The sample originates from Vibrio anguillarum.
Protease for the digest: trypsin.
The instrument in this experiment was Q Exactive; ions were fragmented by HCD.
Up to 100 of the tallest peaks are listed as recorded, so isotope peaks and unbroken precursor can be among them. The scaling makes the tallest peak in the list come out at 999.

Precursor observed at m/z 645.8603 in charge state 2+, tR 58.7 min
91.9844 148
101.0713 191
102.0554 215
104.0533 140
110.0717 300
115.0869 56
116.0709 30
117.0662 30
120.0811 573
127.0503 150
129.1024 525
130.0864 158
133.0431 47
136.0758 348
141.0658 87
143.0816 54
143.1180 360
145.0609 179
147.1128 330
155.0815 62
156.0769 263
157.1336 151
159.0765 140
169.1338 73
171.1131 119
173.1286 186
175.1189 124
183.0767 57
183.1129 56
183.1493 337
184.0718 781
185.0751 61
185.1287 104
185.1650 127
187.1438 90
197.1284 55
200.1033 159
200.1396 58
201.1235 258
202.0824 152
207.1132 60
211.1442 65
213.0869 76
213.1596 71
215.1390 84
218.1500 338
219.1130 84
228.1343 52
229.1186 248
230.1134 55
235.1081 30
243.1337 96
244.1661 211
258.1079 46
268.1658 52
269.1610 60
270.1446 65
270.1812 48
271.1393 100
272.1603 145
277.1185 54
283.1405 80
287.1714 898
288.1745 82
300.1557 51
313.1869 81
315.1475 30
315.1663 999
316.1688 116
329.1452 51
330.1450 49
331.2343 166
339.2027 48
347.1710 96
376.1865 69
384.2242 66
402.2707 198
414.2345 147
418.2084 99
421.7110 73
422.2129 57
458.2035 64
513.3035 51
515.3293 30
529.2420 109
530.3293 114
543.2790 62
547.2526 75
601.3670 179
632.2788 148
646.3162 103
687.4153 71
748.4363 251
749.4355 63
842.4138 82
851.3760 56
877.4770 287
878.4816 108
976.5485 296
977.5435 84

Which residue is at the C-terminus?
Lysine (K)

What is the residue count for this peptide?
It contains 12 residues.

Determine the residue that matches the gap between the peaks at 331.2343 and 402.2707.
A gap of 71.0364 fits alanine (A), residue mass 71.0371.

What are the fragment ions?
y1 +K 147.1128
y2 +A 218.1500
y3 +L 331.2343
y4 +A 402.2707
y5 +Q 530.3293
y6 +A 601.3670
y7 +F 748.4363
y8 +E 877.4770
y9 +V 976.5485
b1 +[Carbamyl]-T 145.0609
b2 +G 202.0824
b3 +I 315.1663
b4 +V 414.2345
b5 +E 543.2790
y1-H2O 129.1024
y1-NH3 130.0864
y2-H2O 200.1396
y2-NH3 201.1235
y5-NH3 513.3035
b2-H2O 184.0718
a1 117.0662
a3 287.1714
int GI-CO 143.1180
int AL-CO 157.1336
int GI 171.1131
int AL 185.1287
int IV-CO 185.1650
int AQ 200.1033
int IV 213.1596
int FA 219.1130
int VE 229.1186
int GIV 270.1812
int AQA 271.1393
int EF 277.1185
int QAL 313.1869
int FAQ 347.1710
int VEF 376.1865
int AQAL 384.2242
int FAQA 418.2084
imm Q 101.0713
imm E 102.0554
imm F 120.0811
b2-H2O isotope 185.0751
a3 isotope 288.1745
b3 isotope 316.1688
y7 isotope 749.4355
y8 isotope 878.4816
y9 isotope 977.5435

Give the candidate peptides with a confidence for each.
[Carbamyl]-TGIVEFAQALAK, 0.90